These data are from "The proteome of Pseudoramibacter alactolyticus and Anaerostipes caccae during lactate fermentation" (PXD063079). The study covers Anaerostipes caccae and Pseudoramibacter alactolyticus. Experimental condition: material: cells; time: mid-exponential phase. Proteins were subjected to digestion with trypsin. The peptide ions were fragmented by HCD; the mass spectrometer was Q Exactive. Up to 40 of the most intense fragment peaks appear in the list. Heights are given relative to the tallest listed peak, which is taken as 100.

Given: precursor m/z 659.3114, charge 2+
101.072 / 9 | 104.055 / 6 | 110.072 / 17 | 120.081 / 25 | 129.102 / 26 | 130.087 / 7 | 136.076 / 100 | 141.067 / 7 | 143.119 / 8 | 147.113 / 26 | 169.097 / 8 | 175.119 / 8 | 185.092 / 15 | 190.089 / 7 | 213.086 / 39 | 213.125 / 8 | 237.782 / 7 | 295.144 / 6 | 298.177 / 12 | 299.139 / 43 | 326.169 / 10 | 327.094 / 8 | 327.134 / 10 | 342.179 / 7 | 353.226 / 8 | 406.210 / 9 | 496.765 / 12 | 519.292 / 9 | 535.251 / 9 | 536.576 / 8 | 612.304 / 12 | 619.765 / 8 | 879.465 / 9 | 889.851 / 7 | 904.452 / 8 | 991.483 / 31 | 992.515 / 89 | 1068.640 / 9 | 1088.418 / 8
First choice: YYSGAGALEC[Carbamidomethyl]VK, 90%
Modifications: carbamidomethylation on C10 | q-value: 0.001 | Protein: Stage 0 sporulation protein A homolog (ANACAC_00653, B0MAS7) | Species: Anaerostipes caccae | Precursor neutral mass: 1316.608 Da
Labelled peaks:
y1-H2O	129.102
y1-NH3	130.087
immonium Y	136.076
y1	147.113
a2	299.139
b2	327.134
y3	406.210
y4	535.251
y9	904.452
y10	991.483